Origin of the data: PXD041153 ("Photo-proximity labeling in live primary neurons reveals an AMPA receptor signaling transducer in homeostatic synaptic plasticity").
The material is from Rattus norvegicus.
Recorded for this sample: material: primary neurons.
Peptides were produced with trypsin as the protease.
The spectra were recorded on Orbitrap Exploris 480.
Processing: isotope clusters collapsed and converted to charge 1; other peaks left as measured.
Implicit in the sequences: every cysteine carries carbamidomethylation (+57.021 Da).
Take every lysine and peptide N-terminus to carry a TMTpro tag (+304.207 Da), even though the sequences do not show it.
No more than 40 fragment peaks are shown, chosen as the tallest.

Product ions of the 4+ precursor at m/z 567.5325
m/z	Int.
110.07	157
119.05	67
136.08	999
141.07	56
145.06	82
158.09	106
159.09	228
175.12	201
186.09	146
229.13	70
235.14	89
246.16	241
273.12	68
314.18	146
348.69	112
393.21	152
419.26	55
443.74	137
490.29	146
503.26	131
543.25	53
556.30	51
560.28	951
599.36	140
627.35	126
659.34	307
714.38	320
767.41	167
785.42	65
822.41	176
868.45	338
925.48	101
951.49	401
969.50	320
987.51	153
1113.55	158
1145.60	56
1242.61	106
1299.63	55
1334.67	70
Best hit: NAHSATTWSGQYVGGAEAR, probability 99%
Mods: only the fixed ones
Formula: C91[13C]7H148N28[15N]2O32
Calculated mass: 2266.1051 Da
Mass error: -1.9 ppm
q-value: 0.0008
Protein: Streptavidin (P22629)
Taxon: Streptomyces avidinii
Observed mass: 2266.101 Da
Ions assigned: imm(H) 110.07, imm(Y) 136.08, int. SG 145.06, y1-NH3 158.09, imm(W) 159.09, y1 175.12, int. GQ 186.09, y2-NH3 229.13, y2 246.16, int. SGQ 273.12, b3 2+ 314.18, b4-H2O 2+ 348.69, b5 2+ 393.21, b1 419.26, b6 2+ 443.74, b2 490.29, y5 503.26, y6-NH3 543.25, y6 560.28, a3 599.36, b3 627.35, y7 659.34, b4 714.38, b5-H2O 767.41, b5 785.42, y8 822.41, b6-H2O 868.45, b7-H2O 969.50, b7 987.51, b9-H2O 1242.61, b10-H2O 1299.63